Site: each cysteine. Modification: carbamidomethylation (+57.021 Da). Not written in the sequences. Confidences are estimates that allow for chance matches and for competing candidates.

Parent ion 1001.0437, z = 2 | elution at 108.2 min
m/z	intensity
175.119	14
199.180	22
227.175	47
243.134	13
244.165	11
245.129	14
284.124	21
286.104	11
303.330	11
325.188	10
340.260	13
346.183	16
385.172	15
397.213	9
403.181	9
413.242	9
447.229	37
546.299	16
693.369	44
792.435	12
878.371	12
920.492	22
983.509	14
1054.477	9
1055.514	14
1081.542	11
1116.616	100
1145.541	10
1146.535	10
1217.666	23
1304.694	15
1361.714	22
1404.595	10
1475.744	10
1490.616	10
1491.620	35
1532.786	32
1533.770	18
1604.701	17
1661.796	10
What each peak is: {"1116.616": "y10", "227.175": "b2", "693.369": "y6", "447.229": "y4", "1532.786": "y15", "1217.666": "y11", "199.180": "a2", "920.492": "y8", "1361.714": "y13", "346.183": "y3", "546.299": "y5", "1304.694": "y12", "175.119": "y1", "340.260": "b3", "243.134": "int(LE)", "792.435": "y7", "325.188": "int(PVQ)", "1475.744": "y14", "413.242": "int(LLEG)"}
Match: ILLEGNGSTPVQVFVTGNR
Posterior probability: 99%
Error: +1.9 ppm
Share of listed intensity explained: 63%
Cleavages seen: 15 of 18
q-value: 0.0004
Precursor neutral mass: 2000.073 Da
Residues the ladder does not order: P10-V11, G17-N18

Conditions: Protease used: trypsin. The method of fragmentation was HCD.